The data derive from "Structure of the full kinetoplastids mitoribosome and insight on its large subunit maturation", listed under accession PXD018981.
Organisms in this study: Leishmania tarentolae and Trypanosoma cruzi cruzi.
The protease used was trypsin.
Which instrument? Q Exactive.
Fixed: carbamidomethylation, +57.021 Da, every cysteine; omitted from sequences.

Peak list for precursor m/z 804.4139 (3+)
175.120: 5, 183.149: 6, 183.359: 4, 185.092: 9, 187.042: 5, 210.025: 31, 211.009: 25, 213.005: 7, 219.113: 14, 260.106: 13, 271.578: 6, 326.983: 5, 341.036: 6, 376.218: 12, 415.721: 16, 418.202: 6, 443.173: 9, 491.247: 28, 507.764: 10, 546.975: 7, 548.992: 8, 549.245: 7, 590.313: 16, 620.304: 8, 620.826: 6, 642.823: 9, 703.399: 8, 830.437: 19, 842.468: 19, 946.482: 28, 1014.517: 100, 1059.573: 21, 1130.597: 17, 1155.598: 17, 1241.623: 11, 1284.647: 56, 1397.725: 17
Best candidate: SGLIDRLSPSEEIPSPLEQTSR
Posterior probability: 0.90
Theoretical neutral mass: 2410.2340 Da | Matched intensity: 50% | Bonds covered: 7 of 21 | From protein: Uncharacterized protein (C3747_146g25, A0A2V2WDE8) | Protein positions: 543-564 | Taxon: Trypanosoma cruzi | Precursor neutral mass: 2410.220 Da | Order not shown by the fragments: S1-S8, P9-E11, P14-S15, P16-L17, E18-S21
Labelled peaks: 175.120 y1, 185.092 SP internal, 415.721 y7++, 443.173 PSEE internal, 507.764 y9++, 620.304 y5, 642.823 b12++, 830.437 y7, 842.468 b8, 1014.517 y9, 1155.598 b11, 1284.647 b12, 1397.725 b13